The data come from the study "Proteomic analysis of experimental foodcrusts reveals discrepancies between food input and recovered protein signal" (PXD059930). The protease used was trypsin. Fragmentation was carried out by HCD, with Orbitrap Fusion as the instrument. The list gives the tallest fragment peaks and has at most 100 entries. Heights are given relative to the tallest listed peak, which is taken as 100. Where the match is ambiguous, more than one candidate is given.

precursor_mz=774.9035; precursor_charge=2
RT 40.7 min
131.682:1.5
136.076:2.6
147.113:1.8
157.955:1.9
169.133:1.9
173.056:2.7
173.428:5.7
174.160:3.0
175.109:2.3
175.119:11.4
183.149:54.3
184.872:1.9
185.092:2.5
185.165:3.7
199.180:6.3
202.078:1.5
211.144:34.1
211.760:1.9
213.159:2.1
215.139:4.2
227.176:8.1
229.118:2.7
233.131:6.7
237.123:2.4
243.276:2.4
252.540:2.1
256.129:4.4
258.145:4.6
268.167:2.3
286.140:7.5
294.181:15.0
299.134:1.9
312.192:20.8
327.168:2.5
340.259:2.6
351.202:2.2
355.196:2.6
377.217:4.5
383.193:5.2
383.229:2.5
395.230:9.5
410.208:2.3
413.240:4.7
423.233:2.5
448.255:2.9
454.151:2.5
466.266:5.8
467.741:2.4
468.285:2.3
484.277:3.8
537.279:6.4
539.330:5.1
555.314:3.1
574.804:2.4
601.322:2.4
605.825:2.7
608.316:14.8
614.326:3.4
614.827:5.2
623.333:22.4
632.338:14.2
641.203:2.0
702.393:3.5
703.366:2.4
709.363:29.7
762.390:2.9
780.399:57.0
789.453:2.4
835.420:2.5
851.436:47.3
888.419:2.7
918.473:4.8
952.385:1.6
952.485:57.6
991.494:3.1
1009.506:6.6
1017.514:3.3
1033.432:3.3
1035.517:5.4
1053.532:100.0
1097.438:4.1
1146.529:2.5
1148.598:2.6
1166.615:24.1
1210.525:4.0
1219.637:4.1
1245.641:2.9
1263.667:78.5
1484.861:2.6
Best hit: N(+0.98)GIPLTTAATANFTR - probable, 95%
Formula: C67H109N19O23
Monoisotopic mass: 1547.7944 Da
Explained intensity: 77%
Source protein: Proteasome subunit beta (BVRB_5g125170, A0A0J8B8N3)
Location: 71-85
Neutral mass: 1547.792 Da
Peak assignments:
| m/z | ion |
|---|---|
| 175.119 | y1 |
| 423.233 | y3 |
| 537.279 | y4 |
| 608.316 | y5 |
| 709.363 | y6 |
| 780.399 | y7 |
| 851.436 | y8 |
| 952.485 | y9 |
| 1053.532 | y10 |
| 1166.615 | y11 |
| 1263.667 | y12 |
| 632.338 | y12(2+) |
| 173.056 | b2 |
| 286.140 | b3 |
| 383.193 | b4 |
| 762.390 | y7-18 |
| 467.741 | y9-18(2+) |
| 1035.517 | y10-18 |
| 1148.598 | y11-18 |
| 574.804 | y11-18(2+) |
| 623.333 | y12-18(2+) |
| 258.145 | a3 |
| 355.196 | a4 |
| 183.149 | internal IP-28 |
| 211.144 | internal IP |
| 215.139 | internal LT |
| 268.167 | internal GIP |
| 294.181 | internal PLT-18 |
| 312.192 | internal PLT |
| 413.240 | internal PLTT |
| 484.277 | internal PLTTA |
| 555.314 | internal PLTTAA |